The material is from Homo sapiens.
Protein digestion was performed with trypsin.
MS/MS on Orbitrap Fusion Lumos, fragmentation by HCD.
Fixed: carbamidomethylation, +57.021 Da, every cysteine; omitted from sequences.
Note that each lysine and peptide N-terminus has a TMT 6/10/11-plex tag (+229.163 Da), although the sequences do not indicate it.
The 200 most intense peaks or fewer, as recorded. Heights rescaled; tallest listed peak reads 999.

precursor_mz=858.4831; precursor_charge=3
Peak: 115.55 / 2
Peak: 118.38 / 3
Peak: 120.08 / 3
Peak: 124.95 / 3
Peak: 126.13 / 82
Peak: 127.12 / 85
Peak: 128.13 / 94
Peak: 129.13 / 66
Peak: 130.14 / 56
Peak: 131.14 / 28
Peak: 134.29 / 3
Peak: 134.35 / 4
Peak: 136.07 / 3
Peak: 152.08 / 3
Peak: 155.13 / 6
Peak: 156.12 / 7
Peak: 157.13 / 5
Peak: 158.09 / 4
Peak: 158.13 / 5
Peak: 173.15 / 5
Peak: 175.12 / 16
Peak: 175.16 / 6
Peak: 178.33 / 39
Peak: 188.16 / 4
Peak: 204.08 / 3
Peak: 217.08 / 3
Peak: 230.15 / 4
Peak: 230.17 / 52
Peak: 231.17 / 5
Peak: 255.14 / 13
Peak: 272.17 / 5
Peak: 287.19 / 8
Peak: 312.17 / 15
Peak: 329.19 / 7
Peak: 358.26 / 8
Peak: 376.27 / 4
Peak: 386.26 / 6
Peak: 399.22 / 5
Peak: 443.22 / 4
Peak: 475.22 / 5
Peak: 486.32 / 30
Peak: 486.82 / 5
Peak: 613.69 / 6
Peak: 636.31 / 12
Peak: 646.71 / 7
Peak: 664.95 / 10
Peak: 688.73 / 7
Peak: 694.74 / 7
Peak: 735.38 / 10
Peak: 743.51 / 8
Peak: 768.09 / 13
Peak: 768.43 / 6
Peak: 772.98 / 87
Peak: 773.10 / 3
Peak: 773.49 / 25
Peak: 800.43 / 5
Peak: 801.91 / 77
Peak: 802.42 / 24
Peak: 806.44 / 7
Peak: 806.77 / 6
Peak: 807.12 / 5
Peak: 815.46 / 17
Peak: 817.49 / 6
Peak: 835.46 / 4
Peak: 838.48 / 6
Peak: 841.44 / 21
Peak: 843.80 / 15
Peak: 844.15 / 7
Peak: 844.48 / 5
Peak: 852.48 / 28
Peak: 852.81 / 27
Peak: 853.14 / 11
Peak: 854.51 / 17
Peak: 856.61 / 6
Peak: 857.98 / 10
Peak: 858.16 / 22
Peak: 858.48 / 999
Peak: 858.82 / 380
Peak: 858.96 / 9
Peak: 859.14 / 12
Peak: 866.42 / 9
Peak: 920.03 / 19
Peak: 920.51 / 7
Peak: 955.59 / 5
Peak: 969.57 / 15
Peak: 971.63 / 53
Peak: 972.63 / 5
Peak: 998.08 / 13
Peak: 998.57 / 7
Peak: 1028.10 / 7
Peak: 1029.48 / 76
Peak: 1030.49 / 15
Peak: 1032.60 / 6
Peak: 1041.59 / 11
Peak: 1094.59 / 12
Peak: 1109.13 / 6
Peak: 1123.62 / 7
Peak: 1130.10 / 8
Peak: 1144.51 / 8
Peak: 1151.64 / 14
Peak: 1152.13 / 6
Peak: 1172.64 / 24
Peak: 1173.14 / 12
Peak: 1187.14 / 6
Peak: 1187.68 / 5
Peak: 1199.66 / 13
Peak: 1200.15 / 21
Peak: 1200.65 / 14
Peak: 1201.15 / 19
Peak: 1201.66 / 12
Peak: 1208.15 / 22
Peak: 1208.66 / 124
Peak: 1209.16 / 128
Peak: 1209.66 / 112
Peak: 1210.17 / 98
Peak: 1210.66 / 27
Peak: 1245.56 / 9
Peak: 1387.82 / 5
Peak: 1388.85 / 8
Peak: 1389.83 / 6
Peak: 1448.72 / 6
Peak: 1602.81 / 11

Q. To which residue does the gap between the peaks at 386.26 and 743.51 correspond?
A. That is a gap of 357.25, so it matches lysine (K) with a TMT 6/10/11-plex tag (residue mass 357.26).

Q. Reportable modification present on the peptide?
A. No modification to report.

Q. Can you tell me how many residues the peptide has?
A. 17 residues in total.

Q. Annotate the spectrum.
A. parent^3+ 858.48, parent^3+ M+1 858.82, tag reporter 128.13, b8^2+ 772.98, tag reporter 127.12, tag reporter 126.13, y12^2+ 801.91, y9 1029.48, tag reporter 129.13, tag reporter 130.14, b5 971.63, whole tag 230.17, b5^2+ 486.32, tag reporter 131.14, parent-H2O^3+ 852.48, parent-H2O^3+ M+1 852.81, b8^2+ M+1 773.49, y12^2+ M+1 802.42, b16^2+ 1200.15, b10^2+ 920.03, b16^2+ M+2 1201.15, b9^2+ 854.51, y1 175.12, b11^2+ 969.57, y9 M+1 1030.49, y3-NH3 312.17, b15^2+ 1151.64, b16^2+ M+1 1200.65, y2-NH3 255.14, b12^2+ 998.08, y15^2+ 1094.59, y6 636.31, b16^2+ M+3 1201.66, b13^2+ 1041.59, parent-H2O^3+ M+2 853.14, y12 1602.81, b6^2+ 664.95, y7 735.38, y8 866.42, y11 1245.56, a2 358.26, b1 287.19, b3 743.51, y10 1144.51, b12^2+ M+1 998.57, y3 329.19, b2 386.26, b4 856.61, b13-H2O^2+ 1032.60, b5 M+1 972.63, b5^2+ M+1 486.82, y2 272.17, y4-NH3 475.22, whole tag M+1 231.17, y1-NH3 158.09, Y immonium 136.07

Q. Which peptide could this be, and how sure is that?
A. GVKIDKTDYMVGSYGPR - 99%

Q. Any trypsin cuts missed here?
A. Missed cleavage count: 2; located after K3 and K6.

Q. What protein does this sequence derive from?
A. Rho GDP-dissociation inhibitor 1 (ARHGDIA, P52565), residues 136 to 152.

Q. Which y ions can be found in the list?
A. y1, y2, y3, y6, y7, y8, y9, y10, y11, y12 and y15.

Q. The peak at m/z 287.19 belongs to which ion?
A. That peak, m/z 287.19, is b1: the first residue (G), charge 1+.